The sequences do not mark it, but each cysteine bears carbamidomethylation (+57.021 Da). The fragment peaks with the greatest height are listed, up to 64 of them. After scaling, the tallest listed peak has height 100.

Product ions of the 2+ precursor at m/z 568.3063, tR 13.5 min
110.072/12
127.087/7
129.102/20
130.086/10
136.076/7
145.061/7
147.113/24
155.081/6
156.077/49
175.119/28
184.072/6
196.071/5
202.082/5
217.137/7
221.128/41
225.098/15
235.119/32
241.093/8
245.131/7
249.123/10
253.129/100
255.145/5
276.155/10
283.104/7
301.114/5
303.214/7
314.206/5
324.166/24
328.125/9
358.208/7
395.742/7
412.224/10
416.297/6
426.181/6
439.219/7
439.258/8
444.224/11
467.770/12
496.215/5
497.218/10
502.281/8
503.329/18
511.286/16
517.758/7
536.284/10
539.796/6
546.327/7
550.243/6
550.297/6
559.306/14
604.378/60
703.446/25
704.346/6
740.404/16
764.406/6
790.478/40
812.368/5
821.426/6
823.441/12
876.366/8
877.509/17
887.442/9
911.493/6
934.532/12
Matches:
  GGSGSSVTSLKR, probability 0.99
Elemental formula: C45H82N16O18
Calculated mass: 1134.5993 Da
Precursor mass error: -1.1 ppm
Explained intensity: 35%
Protein: DNA replication checkpoint mediator, MRC1 domain (A0A0F7SM66)
Protein positions: 1591-1602
Organism: Phaffia rhodozyma
Order not fixed by the main ion series: none
Peak identities:
  175.119 y1+
  184.072 b3-H2O+
  202.082 b3+
  241.093 b4-H2O+
  303.214 y2+
  328.125 b5-H2O+
  395.742 y7++
  416.297 y3+
  439.258 y8++
  467.770 y9++
  502.281 y10-H2O++
  503.329 y4+
  511.286 y10++
  539.796 y11++
  559.306 parent-H2O++
  604.378 y5+
  703.446 y6+
  790.478 y7+
  877.509 y8+
  934.532 y9+

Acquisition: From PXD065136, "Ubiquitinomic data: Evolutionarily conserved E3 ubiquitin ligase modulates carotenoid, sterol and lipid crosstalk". Source species: Phaffia rhodozyma. Experimental condition: strain: CBS 6938; material: cells; time: 12 h culture; extract: K-ε-GG ubiquitin remnant peptide enrichment. Protease for the digest: trypsin. The spectra come from Q Exactive HF-X, and fragmentation was by HCD.